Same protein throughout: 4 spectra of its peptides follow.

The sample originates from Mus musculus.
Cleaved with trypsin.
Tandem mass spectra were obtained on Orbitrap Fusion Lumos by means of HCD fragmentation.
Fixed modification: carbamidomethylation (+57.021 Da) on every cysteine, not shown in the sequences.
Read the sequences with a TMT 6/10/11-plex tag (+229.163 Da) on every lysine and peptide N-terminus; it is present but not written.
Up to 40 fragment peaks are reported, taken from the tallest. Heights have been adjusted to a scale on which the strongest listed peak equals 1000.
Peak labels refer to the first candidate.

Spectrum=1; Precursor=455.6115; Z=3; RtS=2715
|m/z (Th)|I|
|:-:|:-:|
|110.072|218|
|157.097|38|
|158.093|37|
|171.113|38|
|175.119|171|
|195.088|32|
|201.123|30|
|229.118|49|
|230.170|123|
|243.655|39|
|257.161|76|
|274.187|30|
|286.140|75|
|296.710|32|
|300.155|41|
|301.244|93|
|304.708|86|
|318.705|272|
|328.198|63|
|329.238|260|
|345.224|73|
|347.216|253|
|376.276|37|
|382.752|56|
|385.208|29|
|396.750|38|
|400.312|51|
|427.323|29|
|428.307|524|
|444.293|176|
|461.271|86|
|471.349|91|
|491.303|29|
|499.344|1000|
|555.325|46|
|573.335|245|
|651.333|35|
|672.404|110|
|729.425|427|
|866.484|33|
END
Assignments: 175.12 = y(1) +R, 274.19 = y(2) +V, 345.22 = y(3) +A, 444.29 = y(4) +V, 573.34 = y(5) +E, 672.40 = y(6) +V, 729.43 = y(7) +G, 866.48 = y(8) +H, 329.24 = b(1) +V, 428.31 = b(2) +V, 499.34 = b(3) +A, 318.71 = b(4)(2+) +H, 347.22 = b(5)(2+) +G, 396.75 = b(6)(2+) +V, 461.27 = b(7)(2+) +E, 158.09 = y(1)-NH3, 257.16 = y(2)-NH3, 328.20 = y(3)-NH3, 555.33 = y(5)-H2O, 301.24 = a(1), 400.31 = a(2), 471.35 = a(3), 157.10 = int GV, 171.11 = int VA, 195.09 = int HG, 201.12 = int VE-CO, 229.12 = int VE, 286.14 = int GVE, 300.16 = int EVA, 385.21 = int GVEV, 110.07 = imm(H), 230.17 = cleaved tag
Peptide: VVAHGVEVAVR
Posterior probability: 99%
Could also be: none close

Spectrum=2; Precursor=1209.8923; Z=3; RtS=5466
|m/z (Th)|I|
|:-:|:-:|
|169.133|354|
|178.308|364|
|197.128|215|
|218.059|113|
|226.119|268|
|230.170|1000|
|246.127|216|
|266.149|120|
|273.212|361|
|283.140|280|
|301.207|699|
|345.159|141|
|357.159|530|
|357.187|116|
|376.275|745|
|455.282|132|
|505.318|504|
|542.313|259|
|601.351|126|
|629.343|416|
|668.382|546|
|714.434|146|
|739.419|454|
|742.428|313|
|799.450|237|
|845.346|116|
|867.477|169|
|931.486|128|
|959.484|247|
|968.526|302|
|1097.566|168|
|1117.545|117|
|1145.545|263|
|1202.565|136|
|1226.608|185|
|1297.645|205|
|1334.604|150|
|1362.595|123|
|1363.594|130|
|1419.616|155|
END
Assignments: 376.28 = y(1) +K, 505.32 = y(2) +E, 668.38 = y(3) +Y, 739.42 = y(4) +A, 867.48 = y(5) +Q, 968.53 = y(6) +T, 1097.57 = y(7) +E, 1226.61 = y(8) +E, 1297.65 = y(9) +A, 301.21 = b(1) +A, 455.28 = b(3) +PG, 542.31 = b(4) +S, 629.34 = b(5) +S, 742.43 = b(6) +L, 799.45 = b(7) +G, 959.48 = b(8) +C, 1145.55 = b(10) +GE, 1202.57 = b(11) +G, 1362.60 = b(12) +C, 1419.62 = b(13) +G, 273.21 = a(1), 601.35 = a(5), 714.43 = a(6), 931.49 = a(8), 1117.55 = a(10), 1334.60 = a(12), 169.13 = int PV-CO, 197.13 = int PV, 218.06 = int GC, 226.12 = int PQ, 283.14 = int GPQ, 345.16 = int CLA, 357.16 = int CPV, 230.17 = cleaved tag, 1363.59 = b(12) isotope
Peptide: APGSSLGCGEGCGPQGCPVCLAEETQAYEK
Posterior probability: 99%
Could also be: none close

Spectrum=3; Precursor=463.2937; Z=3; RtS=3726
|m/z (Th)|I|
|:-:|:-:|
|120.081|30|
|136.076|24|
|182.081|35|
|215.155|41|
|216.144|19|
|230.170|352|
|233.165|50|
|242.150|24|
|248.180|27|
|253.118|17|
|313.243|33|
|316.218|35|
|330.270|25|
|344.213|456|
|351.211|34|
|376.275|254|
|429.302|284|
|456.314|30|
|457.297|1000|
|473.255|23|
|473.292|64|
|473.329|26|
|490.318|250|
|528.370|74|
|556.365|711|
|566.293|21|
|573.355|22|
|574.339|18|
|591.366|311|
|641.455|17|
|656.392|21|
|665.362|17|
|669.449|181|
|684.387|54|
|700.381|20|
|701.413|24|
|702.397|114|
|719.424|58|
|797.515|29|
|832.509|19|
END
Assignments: 376.28 = y(1) +K, 490.32 = y(2) +N, 591.37 = y(3) +T, 719.42 = y(4) +Q, 832.51 = y(5) +L, 344.21 = b(1) +N, 457.30 = b(2) +I, 556.37 = b(3) +V, 669.45 = b(4) +L, 473.29 = y(2)-NH3, 573.36 = y(3)-H2O, 574.34 = y(3)-NH3, 701.41 = y(4)-H2O, 702.40 = y(4)-NH3, 351.21 = y(4)-H2O(2+), 316.22 = a(1), 429.30 = a(2), 528.37 = a(3), 641.46 = a(4), 242.15 = int LQ, 230.17 = cleaved tag
Peptide: NIVLQTNK
Posterior probability: 99%
Could also be: none close

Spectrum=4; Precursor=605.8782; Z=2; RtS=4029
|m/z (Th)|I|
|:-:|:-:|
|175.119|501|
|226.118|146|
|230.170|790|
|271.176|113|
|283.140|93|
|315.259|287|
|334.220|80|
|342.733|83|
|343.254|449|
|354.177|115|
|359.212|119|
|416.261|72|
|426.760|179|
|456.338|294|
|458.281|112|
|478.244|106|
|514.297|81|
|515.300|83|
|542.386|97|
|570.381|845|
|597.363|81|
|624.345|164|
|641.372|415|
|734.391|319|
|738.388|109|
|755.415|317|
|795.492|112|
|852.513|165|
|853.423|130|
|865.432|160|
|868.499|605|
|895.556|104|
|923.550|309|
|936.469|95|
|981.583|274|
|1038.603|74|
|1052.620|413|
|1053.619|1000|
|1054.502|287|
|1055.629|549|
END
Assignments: 175.12 = y(1) +R, 416.26 = y(4) +GAI, 641.37 = y(6) +PQ, 755.42 = y(7) +N, 868.50 = y(8) +L, 343.25 = b(1) +L, 456.34 = b(2) +L, 570.38 = b(3) +N, 795.49 = b(5) +PQ, 852.51 = b(6) +G, 923.55 = b(7) +A, 271.18 = y(2)-NH3, 624.35 = y(6)-NH3, 738.39 = y(7)-NH3, 315.26 = a(1), 542.39 = a(3), 895.56 = a(7), 597.36 = p-NH3(2+), 226.12 = int PQ, 283.14 = int PQG, 354.18 = int PQGA, 230.17 = cleaved tag
Peptide: LLNPQGAIR
Posterior probability: 99%
Could also be: none close

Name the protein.
Mucin-2 (Fcgbp, E9Q9C6).